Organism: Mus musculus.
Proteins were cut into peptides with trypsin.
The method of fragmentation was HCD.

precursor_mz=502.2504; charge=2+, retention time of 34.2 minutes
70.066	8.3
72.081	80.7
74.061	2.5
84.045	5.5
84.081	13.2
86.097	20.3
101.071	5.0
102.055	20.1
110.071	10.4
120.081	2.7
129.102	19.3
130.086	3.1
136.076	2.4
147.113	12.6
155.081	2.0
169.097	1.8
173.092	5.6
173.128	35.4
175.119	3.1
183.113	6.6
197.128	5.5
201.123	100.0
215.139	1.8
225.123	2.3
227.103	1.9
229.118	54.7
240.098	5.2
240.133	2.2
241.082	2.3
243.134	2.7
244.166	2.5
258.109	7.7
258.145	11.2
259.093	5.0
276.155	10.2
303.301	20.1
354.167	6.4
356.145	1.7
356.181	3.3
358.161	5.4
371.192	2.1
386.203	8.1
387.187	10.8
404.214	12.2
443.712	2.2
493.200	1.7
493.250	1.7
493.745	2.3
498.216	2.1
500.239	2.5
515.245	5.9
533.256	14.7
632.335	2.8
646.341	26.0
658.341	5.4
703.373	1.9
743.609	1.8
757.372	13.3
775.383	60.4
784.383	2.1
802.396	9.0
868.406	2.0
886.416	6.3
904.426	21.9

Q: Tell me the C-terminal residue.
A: Lysine, K.

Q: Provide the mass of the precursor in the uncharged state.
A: 1002.486 Da, i.e. (m/z − 1.00728) × 2.

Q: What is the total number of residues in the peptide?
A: Residues: 8.

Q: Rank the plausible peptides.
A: VEELEQEK (confidence 99%)

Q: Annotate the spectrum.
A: 72.081 (imm. V), 84.045 (imm. E-H2O), 84.081 (imm. K-NH3), 86.097 (imm. L/I), 101.071 (imm. Q), 102.055 (imm. E), 129.102 (y1-H2O+), 130.086 (y1-NH3+), 147.113 (y1+), 201.123 (a2+), 215.139 (EL-CO internal), 225.123 (EL-H2O internal), 229.118 (b2+), 240.098 (EQ-H2O internal), 241.082 (EE-H2O internal), 243.134 (EL internal), 258.109 (EQ internal), 258.145 (y2-H2O+), 259.093 (EE internal), 276.155 (y2+), 358.161 (b3+), 371.192 (LEQ internal), 386.203 (y3-H2O+), 387.187 (y3-NH3+), 404.214 (y3+), 443.712 (y7-H2O++), 493.250 (precursor-H2O++), 500.239 (ELEQ internal), 515.245 (y4-H2O+), 533.256 (y4+), 646.341 (y5+), 757.372 (y6-H2O+), 775.383 (y6+), 886.416 (y7-H2O+), 904.426 (y7+)